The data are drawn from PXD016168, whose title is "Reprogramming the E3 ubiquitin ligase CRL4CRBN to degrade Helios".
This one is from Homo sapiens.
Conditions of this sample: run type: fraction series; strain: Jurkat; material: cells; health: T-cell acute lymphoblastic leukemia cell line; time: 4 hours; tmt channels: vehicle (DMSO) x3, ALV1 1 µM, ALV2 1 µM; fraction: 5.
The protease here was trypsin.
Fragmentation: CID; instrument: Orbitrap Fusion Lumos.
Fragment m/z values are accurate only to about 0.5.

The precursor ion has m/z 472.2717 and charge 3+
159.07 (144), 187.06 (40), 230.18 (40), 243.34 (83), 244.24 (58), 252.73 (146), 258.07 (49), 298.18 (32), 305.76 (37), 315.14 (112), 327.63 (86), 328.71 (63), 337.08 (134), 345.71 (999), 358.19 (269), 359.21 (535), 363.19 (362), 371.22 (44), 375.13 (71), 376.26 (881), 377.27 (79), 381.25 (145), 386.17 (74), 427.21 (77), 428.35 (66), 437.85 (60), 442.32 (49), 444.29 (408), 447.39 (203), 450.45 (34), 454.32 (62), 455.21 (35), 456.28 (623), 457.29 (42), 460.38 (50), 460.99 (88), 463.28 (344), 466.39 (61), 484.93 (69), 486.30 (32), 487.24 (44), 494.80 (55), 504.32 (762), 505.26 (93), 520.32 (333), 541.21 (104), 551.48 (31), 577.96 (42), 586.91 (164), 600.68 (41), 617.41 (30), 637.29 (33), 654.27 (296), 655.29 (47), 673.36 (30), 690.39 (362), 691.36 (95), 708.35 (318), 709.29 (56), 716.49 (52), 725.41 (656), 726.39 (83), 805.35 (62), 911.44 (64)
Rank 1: NQALNIAWQK(tmt)
Chance of being right: 0.99
Mods: a TMT 6/10/11-plex tag on K10; Chemical formula: C61[13C]4H104N17[15N]O17; Calculated mass: 1413.7931 Da; Error: +0.1 ppm; Intensity explained: 74%; Source protein: Structural maintenance of chromosomes protein 2 (SMC2, O95347); Organism: Homo sapiens; Observed mass: 1413.793 Da
Ion assignments:
159.07 144 immonium W
187.06 40 ?
230.18 40 ?
243.34 83 ?
244.24 58 ?
252.73 146 y2++
258.07 49 ?
298.18 32 ?
305.76 37 ?
315.14 112 ?
327.63 86 b6++
328.71 63 ?
337.08 134 ?
345.71 999 y3++
358.19 269 y1-H2O
359.21 535 y1-NH3
363.19 362 b7++
371.22 44 ?
375.13 71 ?
376.26 881 y1
377.27 79 y1 M+1
381.25 145 y4++
386.17 74 ?
427.21 77 b4
428.35 66 ?
437.85 60 y5++
442.32 49 ?
444.29 408 ?
447.39 203 b8-H2O++
450.45 34 ?
454.32 62 ?
455.21 35 ?
456.28 623 b8++
457.29 42 ?
460.38 50 ?
460.99 88 ?
463.28 344 ?
466.39 61 ?
484.93 69 ?
486.30 32 ?
487.24 44 y2-NH3
494.80 55 y6++
504.32 762 y2
505.26 93 y2 M+1
520.32 333 b9++
541.21 104 b5
551.48 31 y7++
577.96 42 ?
586.91 164 y8++
600.68 41 ?
617.41 30 ?
637.29 33 b6-NH3
654.27 296 b6
655.29 47 b6 M+1
673.36 30 y3-NH3
690.39 362 y3
691.36 95 y3 M+1
708.35 318 ?
709.29 56 ?
716.49 52 ?
725.41 656 b7
726.39 83 b7 M+1
805.35 62 ?
911.44 64 b8